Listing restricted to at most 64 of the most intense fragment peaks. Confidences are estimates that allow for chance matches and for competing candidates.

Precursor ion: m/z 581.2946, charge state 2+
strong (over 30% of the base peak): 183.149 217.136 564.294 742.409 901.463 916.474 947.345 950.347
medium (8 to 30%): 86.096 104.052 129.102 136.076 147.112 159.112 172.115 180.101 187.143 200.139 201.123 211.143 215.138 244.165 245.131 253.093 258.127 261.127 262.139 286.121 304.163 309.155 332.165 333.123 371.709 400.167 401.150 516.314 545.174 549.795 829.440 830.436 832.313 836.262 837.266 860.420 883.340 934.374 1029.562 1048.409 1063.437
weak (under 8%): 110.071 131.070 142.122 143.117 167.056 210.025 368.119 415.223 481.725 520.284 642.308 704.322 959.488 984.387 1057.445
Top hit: IM[Oxidation]AGTVDDVPK (0.60)
Neutral mass: 1160.575 Da
Fragment ions: [(901.463, "y9"), (129.102, "y1-H2O"), (147.112, "y1"), (830.436, "y8"), (86.096, "immonium L/I"), (104.052, "immonium M"), (244.165, "y2"), (332.165, "b3"), (261.127, "b2"), (704.322, "b7")]

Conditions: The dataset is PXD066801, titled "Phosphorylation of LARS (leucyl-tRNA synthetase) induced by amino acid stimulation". Source organism: Homo sapiens. Recorded for this sample: strain: HEK293T; material: cells; genotype: overexpression of FLAG-tagged LARS; extract: anti-FLAG affinity purification, in-gel digest of LARS band. The peptides come from proteins digested with trypsin. Analysis was carried out on Orbitrap Eclipse.